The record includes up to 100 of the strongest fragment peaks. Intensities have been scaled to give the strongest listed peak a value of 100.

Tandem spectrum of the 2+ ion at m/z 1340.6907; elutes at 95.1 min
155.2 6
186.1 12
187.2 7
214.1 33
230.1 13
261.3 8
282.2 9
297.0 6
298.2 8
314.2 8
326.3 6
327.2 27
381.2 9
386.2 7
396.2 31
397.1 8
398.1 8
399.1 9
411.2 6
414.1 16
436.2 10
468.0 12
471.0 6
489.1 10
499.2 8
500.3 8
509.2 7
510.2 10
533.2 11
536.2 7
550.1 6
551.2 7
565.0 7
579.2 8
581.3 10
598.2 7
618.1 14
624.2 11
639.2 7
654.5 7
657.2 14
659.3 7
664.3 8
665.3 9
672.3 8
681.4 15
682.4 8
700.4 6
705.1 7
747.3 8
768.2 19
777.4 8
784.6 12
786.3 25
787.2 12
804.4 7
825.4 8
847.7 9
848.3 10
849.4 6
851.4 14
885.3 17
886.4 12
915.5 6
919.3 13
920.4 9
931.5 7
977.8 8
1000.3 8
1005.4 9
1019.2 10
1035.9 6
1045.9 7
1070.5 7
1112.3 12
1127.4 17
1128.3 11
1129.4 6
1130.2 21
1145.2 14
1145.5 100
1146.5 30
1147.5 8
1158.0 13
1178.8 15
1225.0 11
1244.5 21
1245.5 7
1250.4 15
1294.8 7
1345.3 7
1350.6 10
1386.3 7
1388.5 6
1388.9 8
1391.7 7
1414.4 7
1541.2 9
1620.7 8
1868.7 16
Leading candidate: NVLSIATITFTQFVPEATEEEVNK
Reliability: 0.99
PTMs: none
Order not shown by the fragments: N1-V2, I5-A6, T7-I8, T9-F10, T11-Q12, P15-E16, E21-V22, N23-K24
Peak identities: 1145.5: y10; 214.1: b2; 396.2: b4-H2O; 1146.5: y10 13C; 327.2: b3; 1244.5: y11; 1127.4: y10-H2O; 885.3: a9; 1868.7: y16; 414.1: b4; 681.4: b7-H2O; 618.1: y5; 919.3: y8; 186.1: a2; 1128.3: y10-H2O 13C; 848.3: y7; 581.3: b6-NH3; 510.2: b5-NH3; 489.1: y4; 920.4: y8 13C; 747.3: y6; 261.3: y2; 499.2: a5; 1620.7: y14; 1391.7: y12; 509.2: b5-H2O; 598.2: b6; 386.2: a4; 1245.5: y11 13C; 471.0: y4-H2O; 849.4: y7 13C

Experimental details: The digesting enzyme was trypsin. Fragmentation: HCD. Fragment m/z values are accurate only to about 0.5.